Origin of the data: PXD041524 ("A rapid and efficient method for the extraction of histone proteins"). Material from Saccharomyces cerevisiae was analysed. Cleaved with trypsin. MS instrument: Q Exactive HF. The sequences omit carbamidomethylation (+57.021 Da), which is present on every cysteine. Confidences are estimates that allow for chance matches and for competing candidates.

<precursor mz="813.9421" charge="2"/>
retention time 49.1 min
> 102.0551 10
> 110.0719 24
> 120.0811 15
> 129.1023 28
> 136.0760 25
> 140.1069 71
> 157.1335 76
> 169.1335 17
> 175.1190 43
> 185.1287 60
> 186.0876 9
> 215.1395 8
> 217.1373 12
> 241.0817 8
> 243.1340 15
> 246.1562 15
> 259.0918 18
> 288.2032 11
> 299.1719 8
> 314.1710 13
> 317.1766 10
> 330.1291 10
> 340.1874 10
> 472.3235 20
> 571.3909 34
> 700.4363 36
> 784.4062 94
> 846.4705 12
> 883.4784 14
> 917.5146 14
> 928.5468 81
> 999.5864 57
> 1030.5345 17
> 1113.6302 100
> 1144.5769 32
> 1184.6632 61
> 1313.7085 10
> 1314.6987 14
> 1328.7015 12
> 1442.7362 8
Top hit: ALEEANADLEVK(prop)IR - very likely, 90%
Theoretical neutral mass: 1625.8625 Da | Precursor mass error: +4.4 ppm | Intensity explained: 60% | Residues whose order the peaks leave open: A1-L2, D8-L9
Labelled peaks: 102.0551 = immonium E, 157.1335 = a2, 175.1190 = y1, 185.1287 = b2, 186.0876 = internal AN, 215.1395 = internal LE-CO, 241.0817 = internal EE-H2O, 243.1340 = internal LE, 259.0918 = internal EE, 288.2032 = y2, 314.1710 = b3, 330.1291 = internal EEA, 472.3235 = y3, 571.3909 = y4, 700.4363 = y5, 928.5468 = y7, 999.5864 = y8, 1113.6302 = y9, 1184.6632 = y10, 1313.7085 = y11